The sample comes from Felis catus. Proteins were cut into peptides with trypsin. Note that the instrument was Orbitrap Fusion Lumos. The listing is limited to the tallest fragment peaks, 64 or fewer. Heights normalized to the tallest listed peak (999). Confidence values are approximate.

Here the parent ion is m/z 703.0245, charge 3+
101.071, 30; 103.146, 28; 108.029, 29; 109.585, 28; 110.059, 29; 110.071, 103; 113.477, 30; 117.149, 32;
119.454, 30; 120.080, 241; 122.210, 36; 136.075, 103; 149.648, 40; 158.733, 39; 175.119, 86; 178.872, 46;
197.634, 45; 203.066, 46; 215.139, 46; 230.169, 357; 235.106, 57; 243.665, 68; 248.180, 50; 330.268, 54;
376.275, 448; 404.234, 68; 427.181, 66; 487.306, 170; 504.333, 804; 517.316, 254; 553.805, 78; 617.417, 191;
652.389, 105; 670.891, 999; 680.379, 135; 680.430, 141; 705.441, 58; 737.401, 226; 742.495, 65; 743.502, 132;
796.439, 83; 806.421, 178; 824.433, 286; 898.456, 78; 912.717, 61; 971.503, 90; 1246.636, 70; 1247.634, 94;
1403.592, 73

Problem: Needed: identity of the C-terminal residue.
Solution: K, lysine.

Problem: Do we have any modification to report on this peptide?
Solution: Yes. What should be reported: a TMT 6/10/11-plex tag on the N-terminus and a TMT 6/10/11-plex tag on K15.

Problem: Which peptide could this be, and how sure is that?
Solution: (tmt)-SSIYGSFSDDDSIQK(tmt) (99%)

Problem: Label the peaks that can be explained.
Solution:
- y1, 376.28
- y2, 504.33
- y3, 617.42
- b2, 404.23
- b3, 517.32
- b4, 680.38
- b5, 737.40
- b6, 824.43
- b7, 971.50
- y2-NH3, 487.31
- b6-H2O, 806.42
- a4, 652.39
- a6, 796.44
- int(SD), 203.07
- int(SF), 235.11
- Imm-Q, 101.07
- Imm-F, 120.08
- Imm-Y, 136.08
- tag ion, 230.17

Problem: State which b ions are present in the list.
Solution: b2, b3, b4, b5, b6 and b7.